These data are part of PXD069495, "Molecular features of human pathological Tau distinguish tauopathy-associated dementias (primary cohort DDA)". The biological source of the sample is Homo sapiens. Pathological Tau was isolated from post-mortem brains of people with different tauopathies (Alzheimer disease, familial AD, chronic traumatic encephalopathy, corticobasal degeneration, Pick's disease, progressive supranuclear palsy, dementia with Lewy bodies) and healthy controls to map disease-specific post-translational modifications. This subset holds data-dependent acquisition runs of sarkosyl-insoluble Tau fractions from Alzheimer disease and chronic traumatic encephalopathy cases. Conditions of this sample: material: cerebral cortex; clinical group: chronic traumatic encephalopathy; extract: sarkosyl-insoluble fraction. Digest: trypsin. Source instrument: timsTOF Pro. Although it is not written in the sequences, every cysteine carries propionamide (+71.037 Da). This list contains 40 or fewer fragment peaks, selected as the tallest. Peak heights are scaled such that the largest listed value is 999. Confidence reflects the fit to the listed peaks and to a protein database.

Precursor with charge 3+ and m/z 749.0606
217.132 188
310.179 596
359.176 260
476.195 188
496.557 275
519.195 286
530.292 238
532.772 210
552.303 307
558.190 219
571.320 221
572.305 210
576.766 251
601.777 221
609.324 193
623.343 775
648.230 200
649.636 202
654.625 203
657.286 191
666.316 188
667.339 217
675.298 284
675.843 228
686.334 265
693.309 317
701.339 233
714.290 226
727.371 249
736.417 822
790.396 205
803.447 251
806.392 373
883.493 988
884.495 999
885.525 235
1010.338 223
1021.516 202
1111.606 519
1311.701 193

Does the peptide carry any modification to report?
No reportable modification.

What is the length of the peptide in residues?
Residues: 19.

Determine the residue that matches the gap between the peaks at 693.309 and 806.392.
The separation is 113.083, consistent with leucine or isoleucine (L/I) at residue mass 113.084.

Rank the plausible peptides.
SSLFEELQSLDIFLAELYK (confidence 0.99)

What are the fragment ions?
310.179: y2
552.303: y4
623.343: y5
675.298: b6-H2O
693.309: b6
736.417: y6
806.392: b7
883.493: y7
884.495: y7 isotope
1111.606: y9